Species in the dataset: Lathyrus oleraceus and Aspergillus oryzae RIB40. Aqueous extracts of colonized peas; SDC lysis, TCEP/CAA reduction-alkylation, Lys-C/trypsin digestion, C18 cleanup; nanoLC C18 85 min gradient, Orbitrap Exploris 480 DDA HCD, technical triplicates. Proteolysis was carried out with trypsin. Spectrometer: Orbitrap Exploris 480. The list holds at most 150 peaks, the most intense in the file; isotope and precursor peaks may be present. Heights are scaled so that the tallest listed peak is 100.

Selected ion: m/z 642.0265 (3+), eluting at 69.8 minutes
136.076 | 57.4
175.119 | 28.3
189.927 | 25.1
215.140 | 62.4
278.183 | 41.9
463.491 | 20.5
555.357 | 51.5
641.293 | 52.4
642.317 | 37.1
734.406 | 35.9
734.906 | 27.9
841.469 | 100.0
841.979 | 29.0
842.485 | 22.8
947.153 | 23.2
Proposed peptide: ELTLYRPLYGYPVLAR 85%; or another sequence or form 15%
Elemental formula: C92H142N22O23
Error: -2.2 ppm
Bonds covered: 4 of 15
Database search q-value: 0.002
Protein's organism: Aspergillus oryzae
Residues the ladder does not order: E1-L2, T3-L4, Y5-Y11, P12-A15
Peaks accounted for: 175.119 [y1 +R], 555.357 [y5], 278.183 [y5++], 734.406 [y12++], 841.469 [y14++ +TL], 215.140 [a2], 136.076 [imm Y], 734.906 [y12++ 13C], 841.979 [y14++ 13C], 842.485 [y14++ 13C2]